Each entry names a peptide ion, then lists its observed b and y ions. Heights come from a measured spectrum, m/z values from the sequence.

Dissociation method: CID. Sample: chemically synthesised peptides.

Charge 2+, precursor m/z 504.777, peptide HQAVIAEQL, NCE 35
260.160  200 (y2);
310.679  130 (b6++);
337.162  20 (b3);
375.201  999 (b7++);
389.203  130 (y3);
436.230  330 (b4);
439.230  460 (b8++);
460.240  310 (y4);
549.314  729 (b5);
573.324  170 (y5);
620.352  549 (b6);
672.393  10 (y6);
749.394  509 (b7);
877.453  240 (b8)

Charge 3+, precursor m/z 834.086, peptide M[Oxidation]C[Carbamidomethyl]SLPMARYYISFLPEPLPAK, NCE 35
308.073  30 (b2);
315.203  40 (y3);
376.221  30 (y7++);
395.105  20 (b3);
508.189  30 (b4);
525.340  60 (y5);
549.813  10 (y10++);
563.746  10 (b9++);
645.277  100 (b10++);
654.382  20 (y6);
687.887  60 (y12++);
701.819  160 (b11++);
736.283  110 (b6);
745.335  130 (b12++);
751.435  999 (y7);
769.419  20 (y13++);
818.870  210 (b13++);
847.469  30 (y14++);
864.519  190 (y8);
875.412  440 (b14++);
882.988  20 (y15++);
923.938  20 (b15++);
948.508  20 (y16++);
988.459  40 (b16++);
997.034  410 (y17++);
1011.587  90 (y9);
1036.986  20 (b17++);
1053.576  80 (y18++);
1093.528  90 (b18++);
1097.092  170 (y19++);
1098.619  270 (y10);
1126.484  10 (b9);
1177.573  20 (b20++);
1211.703  60 (y11);
1289.548  20 (b10);
1402.632  20 (b11);
1749.816  20 (b14)

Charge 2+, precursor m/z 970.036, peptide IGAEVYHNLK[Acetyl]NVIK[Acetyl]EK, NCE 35
276.155  10 (y2);
371.193  40 (b4);
442.717  30 (b8++);
446.261  490 (y3);
470.261  60 (b5);
499.259  10 (b9++);
528.327  50 (y8++);
559.345  320 (y4);
584.311  30 (b10++);
585.348  10 (y9++);
633.324  80 (b6);
641.333  140 (b11++);
653.878  190 (y10++);
658.413  130 (y5);
690.867  180 (b12++);
735.409  160 (y11++);
747.409  40 (b13++);
770.383  410 (b7);
772.456  450 (y6);
784.943  200 (y12++);
832.462  90 (b14++);
849.465  90 (y13++);
884.426  250 (b8);
884.983  190 (y14++);
896.983  120 (b15++);
913.494  230 (y15++);
942.562  470 (y7);
997.510  300 (b9);
1055.646  310 (y8);
1167.616  519 (b10);
1169.689  999 (y9);
1281.659  240 (b11);
1306.748  979 (y10);
1380.727  759 (b12);
1469.811  519 (y11);
1493.811  879 (b13);
1568.880  70 (y12);
1663.917  270 (b14);
1697.922  10 (y13);
1792.959  60 (b15)

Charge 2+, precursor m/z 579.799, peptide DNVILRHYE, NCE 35
230.077  490 (b2);
302.646  20 (y4++);
311.124  350 (y2);
329.146  400 (b3);
359.188  20 (y5++);
415.730  170 (y6++);
424.741  330 (b7++);
442.230  160 (b4);
448.183  220 (y3);
465.264  370 (y7++);
506.272  729 (b8++);
522.285  879 (y8++);
555.314  70 (b5);
604.284  450 (y4);
711.415  300 (b6);
717.368  919 (y5);
830.452  999 (y6);
848.474  859 (b7);
929.520  120 (y7);
1011.537  50 (b8)

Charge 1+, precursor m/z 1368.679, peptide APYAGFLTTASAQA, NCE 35
607.287  30 (b6);
649.315  130 (y7);
720.372  200 (b7);
762.399  40 (y8);
821.419  90 (b8);
909.468  40 (y9);
922.467  160 (b9);
966.489  30 (y10);
993.504  390 (b10);
1037.526  50 (y11);
1080.536  180 (b11);
1151.573  310 (b12);
1200.589  50 (y12);
1279.632  999 (b13);
1297.642  110 (y13)

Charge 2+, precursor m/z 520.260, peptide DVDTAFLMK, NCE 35
215.103  240 (b2);
278.153  40 (y2);
330.130  60 (b3);
391.237  40 (y3);
413.212  20 (y7++);
431.177  60 (b4);
462.747  10 (y8++);
502.214  130 (b5);
538.306  100 (y4);
609.343  90 (y5);
649.283  30 (b6);
710.391  130 (y6);
762.367  40 (b7);
825.417  999 (y7);
893.407  60 (b8)

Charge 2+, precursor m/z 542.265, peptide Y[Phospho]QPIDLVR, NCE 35
175.119  10 (y1);
274.187  10 (y2);
356.721  30 (y6++);
372.096  539 (b2);
387.271  20 (y3);
502.298  90 (y4);
582.232  50 (b4);
615.382  20 (y5);
697.259  10 (b5);
712.435  999 (y6);
810.343  20 (b6);
909.412  30 (b7)

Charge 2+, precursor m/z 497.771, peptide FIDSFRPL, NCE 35
229.155  60 (y2);
261.160  290 (b2);
367.695  10 (y6++);
376.187  110 (b3);
383.698  20 (b6++);
385.256  80 (y3);
424.237  20 (y7++);
432.224  20 (b7++);
463.219  40 (b4);
532.324  90 (y4);
610.287  30 (b5);
619.356  130 (y5);
734.383  999 (y6);
766.388  100 (b6);
847.467  20 (y7)